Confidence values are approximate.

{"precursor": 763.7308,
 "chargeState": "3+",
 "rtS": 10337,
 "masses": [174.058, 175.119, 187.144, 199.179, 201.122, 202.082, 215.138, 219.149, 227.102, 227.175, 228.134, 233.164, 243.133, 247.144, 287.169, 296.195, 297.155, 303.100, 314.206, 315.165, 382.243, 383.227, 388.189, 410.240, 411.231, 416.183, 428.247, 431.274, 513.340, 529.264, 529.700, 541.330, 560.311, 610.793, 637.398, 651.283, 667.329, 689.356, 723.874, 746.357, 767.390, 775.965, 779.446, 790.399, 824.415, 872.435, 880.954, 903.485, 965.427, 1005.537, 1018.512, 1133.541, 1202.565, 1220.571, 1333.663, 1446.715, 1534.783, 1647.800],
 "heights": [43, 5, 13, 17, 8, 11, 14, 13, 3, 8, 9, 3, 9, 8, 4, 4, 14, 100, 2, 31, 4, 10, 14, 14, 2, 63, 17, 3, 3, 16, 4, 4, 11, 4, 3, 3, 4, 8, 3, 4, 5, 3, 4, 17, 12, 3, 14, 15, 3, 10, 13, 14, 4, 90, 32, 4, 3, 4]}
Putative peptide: (+42.01)-MELILNSLISDDLTEEQKR (prob. 0.90)
Formula: C97H165N25O36S | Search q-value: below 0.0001 | Taxon: Saccharomyces cerevisiae | Neutral mass: 2288.171 Da | Residues whose order the peaks leave open: Q17-K18
Fragment annotation:
* 174.058 = b1+
* 175.119 = y1+
* 187.144 = LT-CO internal
* 199.179 = LI-CO internal
* 201.122 = SL internal
* 202.082 = NS internal
* 215.138 = LT internal
* 227.175 = LI internal
* 228.134 = LN internal
* 243.133 = EL internal
* 296.195 = SLI-H2O internal
* 297.155 = LNS-H2O internal
* 303.100 = b2+
* 314.206 = SLI internal
* 315.165 = LNS internal
* 388.189 = a3+
* 416.183 = b3+
* 428.247 = ILNS internal
* 431.274 = y3+
* 529.264 = b4+
* 560.311 = y4+
* 610.793 = y10++
* 667.329 = y11++
* 689.356 = y5+
* 723.874 = y12++
* 767.390 = y13++
* 790.399 = y6+
* 824.415 = y14++
* 872.435 = y15-NH3++
* 880.954 = y15++
* 903.485 = y7+
* 1018.512 = y8+
* 1133.541 = y9+
* 1202.565 = y10-H2O+
* 1220.571 = y10+
* 1333.663 = y11+
* 1647.800 = y14+

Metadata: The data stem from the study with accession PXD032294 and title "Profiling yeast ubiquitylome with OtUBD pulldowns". The sample under study is from Saccharomyces cerevisiae. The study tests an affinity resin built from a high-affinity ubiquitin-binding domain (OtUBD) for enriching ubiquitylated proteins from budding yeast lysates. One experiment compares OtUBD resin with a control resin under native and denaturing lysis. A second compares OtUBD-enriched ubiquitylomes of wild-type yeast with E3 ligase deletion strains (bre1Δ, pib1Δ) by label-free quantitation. Recorded for this sample: material: whole cell lysate, affinity pulldown eluate; medium: YPD; time: mid-exponential phase. Digestion: trypsin. Acquisition was done on Q Exactive.